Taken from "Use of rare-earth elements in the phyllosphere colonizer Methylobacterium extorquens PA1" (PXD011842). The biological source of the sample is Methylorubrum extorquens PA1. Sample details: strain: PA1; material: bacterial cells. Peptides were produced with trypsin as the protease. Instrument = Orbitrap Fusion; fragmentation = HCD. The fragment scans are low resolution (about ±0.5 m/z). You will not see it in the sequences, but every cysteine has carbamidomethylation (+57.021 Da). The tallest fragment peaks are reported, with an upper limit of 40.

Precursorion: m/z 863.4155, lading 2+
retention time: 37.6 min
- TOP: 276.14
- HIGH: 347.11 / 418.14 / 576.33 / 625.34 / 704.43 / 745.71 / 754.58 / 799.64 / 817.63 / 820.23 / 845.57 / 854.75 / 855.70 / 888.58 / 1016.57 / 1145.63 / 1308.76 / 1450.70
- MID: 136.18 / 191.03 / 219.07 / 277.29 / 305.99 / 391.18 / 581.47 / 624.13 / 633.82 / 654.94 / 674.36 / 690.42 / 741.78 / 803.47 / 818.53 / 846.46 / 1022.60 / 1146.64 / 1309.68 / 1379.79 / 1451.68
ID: SMQAYEQALKGQDTR 0.99
Elemental formula: C71H116N22O26S; Monoisotopic mass: 1724.8152 Da; Precursor mass error: +0.7 ppm; Share of listed intensity explained: 79%; Bonds covered: 12 of 14
What each peak is: 136.18 Imm-Y, 191.03 a(2), 219.07 b(2), 276.14 y(2), 347.11 b(3), 391.18 y(3), 418.14 b(4), 576.33 y(5), 581.47 b(5), 654.94 y(11)^2, 690.42 y(12)^2, 704.43 y(6), 754.58 y(13)^2, 817.63 y(7), 818.53 y(7) isotope, 820.23 y(14)^2, 854.75 precursor-H2O^2, 888.58 y(8), 1016.57 y(9), 1022.60 b(9), 1145.63 y(10), 1146.64 y(10) isotope, 1308.76 y(11), 1309.68 y(11) isotope, 1379.79 y(12), 1450.70 b(13), 1451.68 b(13) isotope